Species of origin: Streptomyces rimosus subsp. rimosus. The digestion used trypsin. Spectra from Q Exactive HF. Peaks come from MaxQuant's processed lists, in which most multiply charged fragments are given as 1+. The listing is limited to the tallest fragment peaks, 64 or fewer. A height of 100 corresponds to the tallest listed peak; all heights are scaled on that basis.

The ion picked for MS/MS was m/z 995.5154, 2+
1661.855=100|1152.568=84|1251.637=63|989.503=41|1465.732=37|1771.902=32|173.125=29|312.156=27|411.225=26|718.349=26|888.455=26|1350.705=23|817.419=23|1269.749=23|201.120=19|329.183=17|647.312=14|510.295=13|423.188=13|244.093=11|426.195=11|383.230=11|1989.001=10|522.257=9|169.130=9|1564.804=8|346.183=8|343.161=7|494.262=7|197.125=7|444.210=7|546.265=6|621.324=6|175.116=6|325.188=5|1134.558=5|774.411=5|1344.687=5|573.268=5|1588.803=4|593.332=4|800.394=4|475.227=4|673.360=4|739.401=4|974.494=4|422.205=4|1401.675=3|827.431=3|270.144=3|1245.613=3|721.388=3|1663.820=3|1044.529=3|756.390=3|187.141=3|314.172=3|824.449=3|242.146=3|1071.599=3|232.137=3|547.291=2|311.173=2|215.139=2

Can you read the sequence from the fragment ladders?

The precursor has m/z 995.5154 and charge 2+, which gives a neutral mass of 1989.016 Da.

Reading the y ions from the C-terminus, with water plus a proton (19.018) as the start:
y? 346.183: +327.165 = a gap, not read here
y? 475.227: +129.044 = E
y? 546.265: +71.038 = A
y? 647.312: +101.047 = T
y? 718.349: +71.037 = A
y? 817.419: +99.070 = V
y? 888.455: +71.036 = A
y? 989.503: +101.048 = T
y? 1152.568: +163.065 = Y
y? 1251.637: +99.069 = V
y? 1350.705: +99.068 = V
y? 1465.732: +115.027 = D
y? 1564.804: +99.072 = V
y? 1661.855: +97.051 = P
Delta mass, final y ion to intact peptide (MH+): 328.17 = a gap, not read here

Starting from a proton (1.007), the b series reads from the N-terminus:
b? 329.183: +328.176 = a gap, not read here
b? 739.401: +410.218 = a gap, not read here

Reading, N- to C-terminus: [328.176 Da]PVDVVYTAVATAE[327.165 Da] (unresolved stretches are given as masses).

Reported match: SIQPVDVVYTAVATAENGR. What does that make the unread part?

Gap 328.176 -> SIQ (328.175)
Gap 327.165 -> NGR (327.166)
The peptide's calculated mass is 1989.017 Da.

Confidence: firm
Identified fragments: 244.093 EN internal, 311.173 b3-H2O, 312.156 b3-NH3, 314.172 VDV internal, 325.188 QPV internal, 329.183 b3, 346.183 y3, 411.225 PVDV internal, 475.227 y4, 510.295 PVDVV internal, 546.265 y5, 647.312 y6, 673.360 PVDVVY internal, 718.349 y7, 721.388 b7-H2O, 739.401 b7, 800.394 y8-NH3, 817.419 y8, 888.455 y9, 989.503 y10, 1134.558 y11-H2O, 1152.568 y11, 1251.637 y12, 1350.705 y13, 1465.732 y14, 1564.804 y15, 1661.855 y16, 1771.902 y17-H2O